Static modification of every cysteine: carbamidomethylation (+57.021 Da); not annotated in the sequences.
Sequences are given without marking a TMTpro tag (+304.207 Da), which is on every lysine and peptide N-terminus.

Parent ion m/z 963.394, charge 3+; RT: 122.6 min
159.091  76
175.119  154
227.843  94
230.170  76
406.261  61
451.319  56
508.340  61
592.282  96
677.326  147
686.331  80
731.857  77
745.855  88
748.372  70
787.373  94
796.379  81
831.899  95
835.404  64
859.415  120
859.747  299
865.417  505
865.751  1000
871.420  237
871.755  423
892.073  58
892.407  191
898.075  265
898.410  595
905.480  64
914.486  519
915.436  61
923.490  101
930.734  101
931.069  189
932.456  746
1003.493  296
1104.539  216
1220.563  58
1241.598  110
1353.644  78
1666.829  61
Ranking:
* RAAGAGGS(ph)GS(ph)ES(ph)DHTAPSGVGSSWR, fair
What each peak is:
159.091  76 (imm(W))
175.119  154 (y1)
227.843  94 (unknown)
230.170  76 (unknown)
406.261  61 (unknown)
451.319  56 (unknown)
508.340  61 (unknown)
592.282  96 (y5)
677.326  147 (unknown)
686.331  80 (unknown)
731.857  77 (unknown)
745.855  88 (unknown)
748.372  70 (y7)
787.373  94 (unknown)
796.379  81 (unknown)
831.899  95 (unknown)
835.404  64 (y8)
859.415  120 (unknown)
859.747  299 (unknown)
865.417  505 (unknown)
865.751  1000 (unknown)
871.420  237 (unknown)
871.755  423 (unknown)
892.073  58 (unknown)
892.407  191 (unknown)
898.075  265 (unknown)
898.410  595 (unknown)
905.480  64 (unknown)
914.486  519 (unknown)
915.436  61 (y9-NH3)
923.490  101 (unknown)
930.734  101 (precursor-H3PO4+++)
931.069  189 (precursor-H3PO4+++ isotope)
932.456  746 (y9)
1003.493  296 (y10)
1104.539  216 (y11)
1220.563  58 (unknown)
1241.598  110 (y12)
1353.644  78 (unknown)
1666.829  61 (unknown)

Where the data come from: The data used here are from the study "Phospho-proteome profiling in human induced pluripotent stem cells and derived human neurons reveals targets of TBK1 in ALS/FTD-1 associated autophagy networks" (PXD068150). The sample under study is from Homo sapiens. Sample conditions: method: TMTpro 18-plex, Orbitrap HCD MS2. Protease for the digest: trypsin. The method of fragmentation was HCD.